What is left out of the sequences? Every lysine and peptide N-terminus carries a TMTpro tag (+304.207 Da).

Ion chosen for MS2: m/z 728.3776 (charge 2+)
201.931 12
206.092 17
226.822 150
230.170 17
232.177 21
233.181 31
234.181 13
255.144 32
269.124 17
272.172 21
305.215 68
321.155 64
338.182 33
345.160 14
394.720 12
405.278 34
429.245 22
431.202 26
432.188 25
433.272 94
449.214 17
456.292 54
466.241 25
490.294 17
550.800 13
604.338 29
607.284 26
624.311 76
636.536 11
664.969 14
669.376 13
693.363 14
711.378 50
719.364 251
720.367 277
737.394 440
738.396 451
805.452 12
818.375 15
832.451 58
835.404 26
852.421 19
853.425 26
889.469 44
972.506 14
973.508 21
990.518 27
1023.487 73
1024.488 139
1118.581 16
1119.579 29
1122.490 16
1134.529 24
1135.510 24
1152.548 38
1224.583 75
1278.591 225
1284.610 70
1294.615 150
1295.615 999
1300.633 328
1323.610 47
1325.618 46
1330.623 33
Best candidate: QGNDIGTQYR 0.99
Modifications: only the fixed ones; Molecular formula: C55[13C]7H99N17[15N]2O21; Precursor error: -2.2 ppm; Bond coverage: 8 of 9; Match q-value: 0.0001; From protein: Peptide methionine sulfoxide reductase MsrA (msrA, Q6MP12); Location: 120-129; Organism: Bdellovibrio bacteriovorus; Order taken from the database: Y9-R10
Marked peaks:
  338.182 y2
  466.241 y3
  624.311 y5
  737.394 y6
  852.421 y7
  1023.487 y9
  433.272 b1
  490.294 b2
  604.338 b3
  719.364 b4
  832.451 b5
  889.469 b6
  990.518 b7
  1118.581 b8
  321.155 y2-NH3
  449.214 y3-NH3
  607.284 y5-NH3
  720.367 y6-NH3
  972.506 b7-H2O
  405.278 a1
  305.215 tag ion

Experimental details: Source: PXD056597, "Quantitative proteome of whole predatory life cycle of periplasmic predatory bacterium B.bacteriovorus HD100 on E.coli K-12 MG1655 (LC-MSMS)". Organism(s): Bdellovibrio bacteriovorus HD100. Recorded for this sample: strain: HD100 and K-12 MG1655; material: cell pellet; genotype: wild type; medium: Ca/HEPES buffer. Enzyme: trypsin. Spectrometer: Orbitrap Fusion Lumos.